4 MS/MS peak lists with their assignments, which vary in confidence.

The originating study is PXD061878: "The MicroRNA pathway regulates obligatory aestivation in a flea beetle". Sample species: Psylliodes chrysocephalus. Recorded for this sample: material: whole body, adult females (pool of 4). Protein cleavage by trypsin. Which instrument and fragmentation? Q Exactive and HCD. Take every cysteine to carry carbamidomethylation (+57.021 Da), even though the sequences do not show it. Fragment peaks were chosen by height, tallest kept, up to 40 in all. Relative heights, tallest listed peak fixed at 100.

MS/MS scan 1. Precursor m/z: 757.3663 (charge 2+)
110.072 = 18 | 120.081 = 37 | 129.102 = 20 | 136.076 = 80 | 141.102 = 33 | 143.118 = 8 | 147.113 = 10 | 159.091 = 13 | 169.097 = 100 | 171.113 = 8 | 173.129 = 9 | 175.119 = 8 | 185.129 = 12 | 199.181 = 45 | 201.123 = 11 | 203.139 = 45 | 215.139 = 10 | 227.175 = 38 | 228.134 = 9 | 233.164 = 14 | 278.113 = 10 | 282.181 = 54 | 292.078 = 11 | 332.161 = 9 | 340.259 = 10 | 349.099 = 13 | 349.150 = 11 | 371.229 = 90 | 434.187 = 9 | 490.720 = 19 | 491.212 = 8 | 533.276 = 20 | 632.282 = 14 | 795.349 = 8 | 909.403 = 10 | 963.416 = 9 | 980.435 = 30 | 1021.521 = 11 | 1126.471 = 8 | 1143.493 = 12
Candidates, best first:
- MCGIGLYNAYPALA, 0.75
Observed mass: 1512.718 Da
Explained peaks:
136.076,immonium Y
185.129,y2-H2O
203.139,y2
228.134,internal-GIG
282.181,internal-PAL
292.078,b2
332.161,internal-AYP
349.099,b3
349.150,internal-YNA
371.229,y4
632.282,b6
795.349,b7
909.403,b8
963.416,b9-NH3
980.435,b9
1126.471,b10-NH3
1143.493,b10

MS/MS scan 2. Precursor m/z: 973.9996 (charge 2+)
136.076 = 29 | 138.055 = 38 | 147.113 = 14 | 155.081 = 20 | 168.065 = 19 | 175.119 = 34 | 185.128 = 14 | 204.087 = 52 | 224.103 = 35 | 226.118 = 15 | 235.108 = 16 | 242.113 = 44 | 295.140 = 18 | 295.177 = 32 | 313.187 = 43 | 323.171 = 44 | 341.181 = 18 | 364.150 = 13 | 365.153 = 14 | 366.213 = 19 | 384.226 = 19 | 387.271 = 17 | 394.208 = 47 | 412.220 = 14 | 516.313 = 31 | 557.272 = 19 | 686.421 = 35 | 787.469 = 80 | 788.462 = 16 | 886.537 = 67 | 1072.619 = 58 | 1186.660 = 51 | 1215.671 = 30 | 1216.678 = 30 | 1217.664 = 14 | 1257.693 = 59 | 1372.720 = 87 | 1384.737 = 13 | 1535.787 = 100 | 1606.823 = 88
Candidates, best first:
- GPSVAYDANWVTGIEVLR, 0.75
Observed mass: 1945.985 Da
Explained peaks:
136.076,immonium Y
155.081,b2
175.119,y1
224.103,b3-H2O
235.108,internal-AY
242.113,b3
313.187,a4
323.171,b4-H2O
341.181,b4
384.226,a5
387.271,y3
394.208,b5-H2O
412.220,b5
516.313,y4
557.272,b6-H2O
686.421,y6
787.469,y7
886.537,y8
1072.619,y9
1186.660,y10
1257.693,y11
1372.720,y12
1535.787,y13
1606.823,y14

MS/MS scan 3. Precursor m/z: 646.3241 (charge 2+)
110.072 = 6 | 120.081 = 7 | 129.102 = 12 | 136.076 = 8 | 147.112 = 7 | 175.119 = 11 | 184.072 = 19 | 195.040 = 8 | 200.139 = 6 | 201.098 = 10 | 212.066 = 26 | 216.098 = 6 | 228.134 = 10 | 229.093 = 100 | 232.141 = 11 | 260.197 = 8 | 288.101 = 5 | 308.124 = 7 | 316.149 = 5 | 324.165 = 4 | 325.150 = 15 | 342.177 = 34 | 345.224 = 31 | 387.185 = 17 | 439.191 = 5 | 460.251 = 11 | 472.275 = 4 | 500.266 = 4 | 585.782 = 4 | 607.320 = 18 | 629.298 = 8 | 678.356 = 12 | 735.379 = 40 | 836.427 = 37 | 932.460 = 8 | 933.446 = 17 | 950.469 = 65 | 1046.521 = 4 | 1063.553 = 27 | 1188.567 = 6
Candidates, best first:
- NNLNTGAFDLGR, 0.75
Observed mass: 1290.634 Da
Explained peaks:
120.081,immonium F
175.119,y1
200.139,internal-NL-CO
201.098,a2
212.066,b2-NH3
216.098,internal-NT
228.134,internal-NL
229.093,b2
232.141,y2
324.165,b3-H2O
325.150,b3-NH3
342.177,b3
345.224,y3
439.191,b4-NH3
460.251,y4
607.320,y5
678.356,y6
735.379,y7
836.427,y8
932.460,y9-H2O
933.446,y9-NH3
950.469,y9
1046.521,y10-NH3
1063.553,y10

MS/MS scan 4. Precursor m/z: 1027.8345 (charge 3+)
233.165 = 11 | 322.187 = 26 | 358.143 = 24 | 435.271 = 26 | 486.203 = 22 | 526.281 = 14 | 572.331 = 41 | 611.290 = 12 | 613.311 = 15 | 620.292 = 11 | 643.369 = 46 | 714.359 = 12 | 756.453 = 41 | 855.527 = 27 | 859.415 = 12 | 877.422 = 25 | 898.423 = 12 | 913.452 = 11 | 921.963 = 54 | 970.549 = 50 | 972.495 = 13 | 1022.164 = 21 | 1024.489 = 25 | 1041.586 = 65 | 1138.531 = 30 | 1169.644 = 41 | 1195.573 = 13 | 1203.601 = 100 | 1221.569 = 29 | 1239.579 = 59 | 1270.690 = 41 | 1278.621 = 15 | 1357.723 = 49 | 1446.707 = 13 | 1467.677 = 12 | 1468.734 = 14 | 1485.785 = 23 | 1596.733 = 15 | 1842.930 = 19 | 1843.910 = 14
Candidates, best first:
- LFQHSTYFNTPMEQSTQADVLAHLFR, 0.75
Observed mass: 3080.482 Da
Explained peaks:
233.165,a2
322.187,y2
358.143,internal-PME
435.271,y3
486.203,internal-PMEQ
526.281,b4
572.331,y4
611.290,b10-H2O++
613.311,b5
620.292,b10++
643.369,y5
714.359,b6
756.453,y6
855.527,y7
859.415,b7-H2O
877.422,b7
913.452,y16-NH3++
921.963,y16++
970.549,y8
972.495,y17++
1022.164,prec-NH3+++
1024.489,b8
1041.586,y9
1138.531,b9
1169.644,y10
1221.569,b10-H2O
1239.579,b10
1270.690,y11
1278.621,y22++
1357.723,y12
1467.677,b12
1485.785,y13
1596.733,b13
1842.930,y16